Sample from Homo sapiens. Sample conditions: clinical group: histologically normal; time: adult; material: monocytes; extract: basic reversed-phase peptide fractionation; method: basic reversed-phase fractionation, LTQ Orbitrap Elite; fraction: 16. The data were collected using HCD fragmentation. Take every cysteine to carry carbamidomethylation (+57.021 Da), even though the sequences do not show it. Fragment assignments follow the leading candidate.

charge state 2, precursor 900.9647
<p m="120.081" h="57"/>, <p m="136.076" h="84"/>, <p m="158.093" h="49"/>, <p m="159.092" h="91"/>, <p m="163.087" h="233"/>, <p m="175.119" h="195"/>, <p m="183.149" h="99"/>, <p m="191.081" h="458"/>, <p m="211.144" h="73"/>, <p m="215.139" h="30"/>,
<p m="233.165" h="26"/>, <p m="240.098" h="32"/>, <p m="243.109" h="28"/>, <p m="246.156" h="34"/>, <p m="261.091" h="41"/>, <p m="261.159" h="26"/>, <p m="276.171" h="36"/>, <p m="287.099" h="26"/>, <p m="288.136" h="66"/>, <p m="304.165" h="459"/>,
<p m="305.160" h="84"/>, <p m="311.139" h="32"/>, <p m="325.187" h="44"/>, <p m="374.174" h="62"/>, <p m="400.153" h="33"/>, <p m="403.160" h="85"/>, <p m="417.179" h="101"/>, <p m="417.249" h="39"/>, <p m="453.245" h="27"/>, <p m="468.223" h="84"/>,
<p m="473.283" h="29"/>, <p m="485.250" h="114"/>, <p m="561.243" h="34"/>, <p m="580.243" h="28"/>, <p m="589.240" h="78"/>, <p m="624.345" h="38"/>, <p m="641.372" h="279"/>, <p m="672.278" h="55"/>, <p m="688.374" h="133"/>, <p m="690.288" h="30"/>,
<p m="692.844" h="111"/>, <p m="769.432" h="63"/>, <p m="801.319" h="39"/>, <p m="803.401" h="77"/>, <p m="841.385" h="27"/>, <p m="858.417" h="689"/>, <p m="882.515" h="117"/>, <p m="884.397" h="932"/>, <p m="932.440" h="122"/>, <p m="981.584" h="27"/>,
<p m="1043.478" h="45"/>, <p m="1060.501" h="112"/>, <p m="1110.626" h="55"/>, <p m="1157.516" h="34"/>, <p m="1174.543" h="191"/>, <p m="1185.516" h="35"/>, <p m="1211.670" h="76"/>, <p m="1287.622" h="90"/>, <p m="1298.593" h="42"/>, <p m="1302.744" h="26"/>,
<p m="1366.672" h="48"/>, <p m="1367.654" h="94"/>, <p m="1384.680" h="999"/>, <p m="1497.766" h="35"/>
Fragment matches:
| m/z | ion |
|---|---|
| 175.119 | y1 +R |
| 246.156 | y2 +A |
| 473.283 | y4 +NL |
| 688.374 | y6 +NT |
| 803.401 | y7 +D |
| 932.440 | y8 +E |
| 1060.501 | y9 +Q |
| 1174.543 | y10 +N |
| 1287.622 | y11 +L |
| 1384.680 | y12 +P |
| 692.844 | y12++ |
| 1497.766 | y13 +L |
| 191.081 | b1 +(carb)-F |
| 304.165 | b2 +L |
| 417.249 | b3 +L |
| 158.093 | y1-NH3 |
| 1043.478 | y9-NH3 |
| 1157.516 | y10-NH3 |
| 1366.672 | y12-H2O |
| 1367.654 | y12-NH3 |
| 163.087 | a1 |
| 276.171 | a2 |
| 183.149 | internal-LP-CO |
| 211.144 | internal-LP |
| 243.109 | internal-NQ |
| 325.187 | internal-PLN |
| 453.245 | internal-PLNQ |
| 120.081 | imm F |
Candidate: (carb)-FLLPLNQEDNTNLAR (confidence 0.99)
Mods: carbamylation on the N-terminus | Calculated monoisotopic mass: 1799.9166 Da | Error: -1.0 ppm | Share of listed intensity explained: 52% | Organism: Homo sapiens